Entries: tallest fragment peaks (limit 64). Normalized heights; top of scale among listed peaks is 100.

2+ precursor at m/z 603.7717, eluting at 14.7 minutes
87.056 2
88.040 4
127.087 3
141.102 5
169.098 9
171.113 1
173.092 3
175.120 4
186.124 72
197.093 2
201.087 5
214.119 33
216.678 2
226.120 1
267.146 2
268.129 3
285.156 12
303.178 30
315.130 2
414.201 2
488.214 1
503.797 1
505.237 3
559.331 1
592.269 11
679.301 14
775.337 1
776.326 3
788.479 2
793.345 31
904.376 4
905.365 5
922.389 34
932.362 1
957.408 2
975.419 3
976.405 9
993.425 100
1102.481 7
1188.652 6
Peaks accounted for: 87.06 (a1), 88.04 (D immonium), 171.11 (internal VA), 173.09 (internal AE-CO), 175.12 (y1), 186.12 (a2), 197.09 (b2-NH3), 201.09 (internal AE), 214.12 (b2), 267.15 (b3-H2O), 268.13 (b3-NH3), 285.16 (b3), 303.18 (y2), 315.13 (internal AEN), 414.20 (b4), 488.21 (y4-NH3), 505.24 (y4), 592.27 (y5), 679.30 (y6), 775.34 (y7-H2O), 776.33 (y7-NH3), 793.35 (y7), 905.37 (y8-NH3), 922.39 (y8), 975.42 (y9-H2O), 976.41 (y9-NH3), 993.43 (y9)
Peptide: NVAENSSSDQR
Chance of being right: 99%
Modifications: none
Elemental formula: C45H75N17O22
Calculated monoisotopic mass: 1205.5273 Da
Explained intensity: 90%
Organism: Homo sapiens

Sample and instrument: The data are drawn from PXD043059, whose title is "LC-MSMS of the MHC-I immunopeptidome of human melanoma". Source organism: Homo sapiens. Experimental condition: extract: MHC class I immunoprecipitated peptides. Enzyme field: none; sample not digested. Instrument of acquisition: orbitrap.